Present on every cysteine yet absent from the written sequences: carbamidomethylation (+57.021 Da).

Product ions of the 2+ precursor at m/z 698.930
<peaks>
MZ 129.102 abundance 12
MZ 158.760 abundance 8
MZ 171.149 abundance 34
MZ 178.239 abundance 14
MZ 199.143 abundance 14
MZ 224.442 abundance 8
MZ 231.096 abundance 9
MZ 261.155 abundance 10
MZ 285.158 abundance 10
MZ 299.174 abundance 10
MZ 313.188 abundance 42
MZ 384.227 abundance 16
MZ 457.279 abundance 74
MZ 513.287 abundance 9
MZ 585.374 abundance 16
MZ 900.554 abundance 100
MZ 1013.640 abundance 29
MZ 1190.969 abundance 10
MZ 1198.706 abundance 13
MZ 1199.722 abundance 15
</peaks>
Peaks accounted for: y1-H2O = 129.102, a2 = 171.149, b2 = 199.143, y2 = 261.155, int VNA = 285.158, int NAL = 299.174, b3 = 313.188, b4 = 384.227, y4 = 457.279, y5 = 585.374, y8 = 900.554, y9 = 1013.640
Likeliest peptide: VVNALTTIKPVNK
Confidence: 0.99
Lower-ranked matches: none close
Formula: C63H113N17O18 | Explained intensity: 81% | Bond coverage: 7 of 12 | Measured neutral mass: 1395.845 Da | Order taken from the database: T6-I8, P10-V11, N12-K13

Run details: The study's record names Spodoptera frugiperda and Trichoplusia ni. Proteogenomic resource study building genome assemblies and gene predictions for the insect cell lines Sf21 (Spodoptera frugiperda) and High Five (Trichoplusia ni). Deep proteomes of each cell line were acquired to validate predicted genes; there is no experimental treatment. The sample: strain: High Five; material: cells; extract: tryptic peptides, high pH reversed-phase prefractionated; method: MaxQuant Andromeda peak list, HCD FTMS. Cleavage enzyme: trypsin. Fragment m/z values are singly charged equivalents where a charge could be assigned, and as recorded otherwise.